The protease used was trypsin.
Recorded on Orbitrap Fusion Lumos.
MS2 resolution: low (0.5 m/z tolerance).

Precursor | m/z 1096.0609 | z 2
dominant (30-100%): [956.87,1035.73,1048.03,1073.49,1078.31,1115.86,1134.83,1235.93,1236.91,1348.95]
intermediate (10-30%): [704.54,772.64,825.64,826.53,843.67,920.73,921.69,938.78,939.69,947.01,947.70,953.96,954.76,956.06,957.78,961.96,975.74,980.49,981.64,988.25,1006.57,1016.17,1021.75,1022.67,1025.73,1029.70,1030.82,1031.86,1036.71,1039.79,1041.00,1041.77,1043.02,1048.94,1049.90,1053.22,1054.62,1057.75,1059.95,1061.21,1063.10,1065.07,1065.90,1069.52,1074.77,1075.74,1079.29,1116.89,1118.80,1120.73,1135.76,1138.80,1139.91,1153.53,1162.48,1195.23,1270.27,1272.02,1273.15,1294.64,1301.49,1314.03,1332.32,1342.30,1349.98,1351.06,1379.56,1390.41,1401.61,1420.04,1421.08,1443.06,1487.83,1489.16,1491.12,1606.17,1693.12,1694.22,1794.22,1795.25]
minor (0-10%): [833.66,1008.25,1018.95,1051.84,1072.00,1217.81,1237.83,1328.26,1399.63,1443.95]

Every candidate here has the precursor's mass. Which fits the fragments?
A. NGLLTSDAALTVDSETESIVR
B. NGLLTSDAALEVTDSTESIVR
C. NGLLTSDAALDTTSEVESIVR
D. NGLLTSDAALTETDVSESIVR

It's A: NGLLTSDAALTVDSETESIVR.

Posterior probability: 99%
Peak annotations: 704.54 y6; 772.64 b8; 825.64 b9-18; 833.66 y7; 843.67 b9; 920.73 y8; 956.87 b10; 957.78 b10 M+1; 1035.73 y9; 1036.71 y9 M+1; 1039.79 b11-18; 1057.75 b11; 1134.83 y10; 1135.76 y10 M+1; 1138.80 b12-18; 1139.91 b12-18 M+1; 1217.81 y11-18; 1235.93 y11; 1236.91 y11 M+1; 1348.95 y12; 1349.98 y12 M+1; 1420.04 y13; 1421.08 y13 M+1; 1491.12 y14; 1606.17 y15; 1693.12 y16; 1794.22 y17